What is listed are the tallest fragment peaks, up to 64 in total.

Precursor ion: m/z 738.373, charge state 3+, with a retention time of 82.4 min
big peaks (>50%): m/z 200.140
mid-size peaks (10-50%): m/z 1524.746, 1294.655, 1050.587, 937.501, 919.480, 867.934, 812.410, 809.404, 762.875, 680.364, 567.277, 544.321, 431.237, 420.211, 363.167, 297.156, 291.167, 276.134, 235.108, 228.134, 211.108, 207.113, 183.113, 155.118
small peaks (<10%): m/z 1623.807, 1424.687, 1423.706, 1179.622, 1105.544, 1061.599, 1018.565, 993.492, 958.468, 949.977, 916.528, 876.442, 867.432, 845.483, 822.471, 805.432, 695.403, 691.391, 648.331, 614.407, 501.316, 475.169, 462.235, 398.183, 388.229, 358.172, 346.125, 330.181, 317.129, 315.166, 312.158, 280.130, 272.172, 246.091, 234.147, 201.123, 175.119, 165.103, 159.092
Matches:
#1 NLSFQVTEDELKEIFEGSK, probability 0.99
Neutral mass: 2212.097 Da; Stretches of unproven order: N1-L2, S18-K19
Peak annotations:
ion	m/z
internal LS-18	183.113
a2	200.140
internal LS	201.123
internal SF-28	207.113
b2-17	211.108
b2	228.134
y2	234.147
internal SF	235.108
internal FQ	276.134
y3	291.167
b3-18	297.156
b3	315.166
internal TED	346.125
internal SFQ	363.167
y4	420.211
b4	462.235
internal TEDE	475.169
y5	567.277
y6	680.364
y13(2+)	762.875
y7	809.404
y14(2+)	812.410
y15-18(2+)	867.432
y15-17(2+)	867.934
y15(2+)	876.442
y8-18	919.480
y8	937.501
y16(2+)	949.977
y17(2+)	993.492
y9	1050.587
y10	1179.622
y11	1294.655
y12	1423.706
y13	1524.746
y14	1623.807

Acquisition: The origin of the sample is Dreissena polymorpha. enzyme=trypsin. Data were collected on Q Exactive.